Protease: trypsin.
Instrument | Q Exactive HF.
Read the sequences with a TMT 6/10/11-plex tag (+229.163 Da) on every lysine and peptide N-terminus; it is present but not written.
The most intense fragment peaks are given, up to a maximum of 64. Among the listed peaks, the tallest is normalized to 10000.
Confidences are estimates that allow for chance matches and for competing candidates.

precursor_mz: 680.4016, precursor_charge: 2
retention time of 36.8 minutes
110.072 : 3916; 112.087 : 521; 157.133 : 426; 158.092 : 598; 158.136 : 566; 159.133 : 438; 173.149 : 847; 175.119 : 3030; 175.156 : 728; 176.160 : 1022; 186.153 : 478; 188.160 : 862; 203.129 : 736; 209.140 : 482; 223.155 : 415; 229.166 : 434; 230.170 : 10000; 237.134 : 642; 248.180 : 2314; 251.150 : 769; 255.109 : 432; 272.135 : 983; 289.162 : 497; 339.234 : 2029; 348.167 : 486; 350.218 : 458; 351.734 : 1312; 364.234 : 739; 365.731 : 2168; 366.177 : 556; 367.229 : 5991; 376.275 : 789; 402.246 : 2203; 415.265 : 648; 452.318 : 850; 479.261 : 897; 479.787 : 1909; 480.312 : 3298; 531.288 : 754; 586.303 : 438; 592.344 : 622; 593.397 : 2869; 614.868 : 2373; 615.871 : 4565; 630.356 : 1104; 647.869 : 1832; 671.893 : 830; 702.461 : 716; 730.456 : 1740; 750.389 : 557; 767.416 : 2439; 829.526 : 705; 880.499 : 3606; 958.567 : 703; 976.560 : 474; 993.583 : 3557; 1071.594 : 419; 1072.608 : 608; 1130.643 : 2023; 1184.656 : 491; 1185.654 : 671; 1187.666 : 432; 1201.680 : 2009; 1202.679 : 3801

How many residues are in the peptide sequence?
It has 10 residues.

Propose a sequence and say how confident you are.
#1 ATEVTRAARR - probable

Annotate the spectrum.
175.119 y1; 730.456 y6; 365.731 y6++; 829.526 y7; 415.265 y7++; 958.567 b7; 479.787 b7++; 158.092 y1-NH3; 671.893 precursor-NH3++; 112.087 imm(R-NH3); 230.170 whole tag

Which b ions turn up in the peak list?
b7.

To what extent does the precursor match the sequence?
-4.3 ppm, based on a calculated m/z of 680.4045.

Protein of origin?
Protein CCSMST1 (UQCC4, A0A9L0SUL3), residues 133 to 142.

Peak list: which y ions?
y1, y6 and y7.